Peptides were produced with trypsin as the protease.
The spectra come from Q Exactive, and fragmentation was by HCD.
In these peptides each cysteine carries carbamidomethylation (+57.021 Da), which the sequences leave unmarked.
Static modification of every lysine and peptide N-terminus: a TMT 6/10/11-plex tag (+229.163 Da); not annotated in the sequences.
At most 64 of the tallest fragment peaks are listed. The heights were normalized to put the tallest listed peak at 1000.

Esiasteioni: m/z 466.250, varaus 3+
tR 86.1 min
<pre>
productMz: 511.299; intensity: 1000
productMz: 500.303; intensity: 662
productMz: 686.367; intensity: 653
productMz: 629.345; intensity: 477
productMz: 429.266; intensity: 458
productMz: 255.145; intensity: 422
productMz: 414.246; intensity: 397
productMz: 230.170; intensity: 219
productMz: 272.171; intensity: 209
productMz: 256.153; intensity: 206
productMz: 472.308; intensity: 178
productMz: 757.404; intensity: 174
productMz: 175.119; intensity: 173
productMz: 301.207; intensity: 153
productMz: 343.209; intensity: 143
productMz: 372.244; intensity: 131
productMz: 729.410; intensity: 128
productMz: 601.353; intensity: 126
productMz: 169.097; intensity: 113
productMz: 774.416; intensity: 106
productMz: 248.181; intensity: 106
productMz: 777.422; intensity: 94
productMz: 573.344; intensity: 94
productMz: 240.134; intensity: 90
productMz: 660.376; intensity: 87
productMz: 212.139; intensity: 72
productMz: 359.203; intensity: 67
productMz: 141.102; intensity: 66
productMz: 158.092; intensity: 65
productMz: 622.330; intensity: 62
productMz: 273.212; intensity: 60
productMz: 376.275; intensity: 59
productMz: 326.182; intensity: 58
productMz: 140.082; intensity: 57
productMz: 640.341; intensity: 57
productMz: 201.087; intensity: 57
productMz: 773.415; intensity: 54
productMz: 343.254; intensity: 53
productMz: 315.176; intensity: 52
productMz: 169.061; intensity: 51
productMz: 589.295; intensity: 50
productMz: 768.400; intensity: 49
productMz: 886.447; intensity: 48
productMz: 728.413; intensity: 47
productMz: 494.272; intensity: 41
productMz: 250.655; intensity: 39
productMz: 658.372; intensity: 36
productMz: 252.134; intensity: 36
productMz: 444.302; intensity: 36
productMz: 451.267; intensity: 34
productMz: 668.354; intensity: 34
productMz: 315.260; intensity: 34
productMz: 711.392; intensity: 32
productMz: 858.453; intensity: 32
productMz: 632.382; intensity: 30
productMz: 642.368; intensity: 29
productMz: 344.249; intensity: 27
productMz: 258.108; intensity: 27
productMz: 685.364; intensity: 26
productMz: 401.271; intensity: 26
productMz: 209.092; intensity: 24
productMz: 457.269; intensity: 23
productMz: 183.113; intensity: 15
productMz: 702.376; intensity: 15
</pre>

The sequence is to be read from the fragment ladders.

At charge 3+, a precursor m/z of 466.250 gives a neutral mass of 1395.728 Da.

In the y series, reading runs from the C-terminus and begins at water plus a proton (19.018):
y1 175.119: +156.101 = R
y2 272.171: +97.052 = P
y3 343.209: +71.038 = A
y4 414.246: +71.037 = A
y5 511.299: +97.053 = P
y6 640.341: +129.042 = E
y 768.400: +128.059 = possibly Q, or A + G
From the final y ion to the full peptide (MH+): 628.34 = a gap, left open

b series, N-terminal end first, starting from the mass of a proton (1.007):
b1 301.207: +300.200 = A with the terminal +229.16
b2 372.244: +71.037 = A
b3 429.266: +57.022 = G
b4 500.303: +71.037 = A
b5 629.345: +129.042 = E
b6 686.367: +57.022 = G
b7 757.404: +71.037 = A
b8 886.447: +129.043 = E

So the match is AAGAEGAEPAAPR, and its mass works out to 1395.731 Da.

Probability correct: 99%
Peak assignments: 511.299 -> y5, 500.303 -> b4, 686.367 -> b6, 629.345 -> b5, 429.266 -> b3, 255.145 -> y2-NH3, 414.246 -> y4, 230.170 -> tag ion, 272.171 -> y2, 256.153 -> y5^2, 472.308 -> a4, 757.404 -> b7, 175.119 -> y1, 301.207 -> b1, 343.209 -> y3, 372.244 -> b2, 729.410 -> a7, 601.353 -> a5, 169.097 -> internal-PA, 240.134 -> internal-PAA, 141.102 -> internal-PA-CO, 158.092 -> y1-NH3, 622.330 -> y6-H2O, 273.212 -> a1, 326.182 -> y3-NH3, 640.341 -> y6, 201.087 -> internal-AE, 768.400 -> y8, 886.447 -> b8, 494.272 -> y5-NH3, 658.372 -> a6, 668.354 -> b6-H2O, 858.453 -> a8, 344.249 -> a2, 258.108 -> internal-GAE, 401.271 -> a3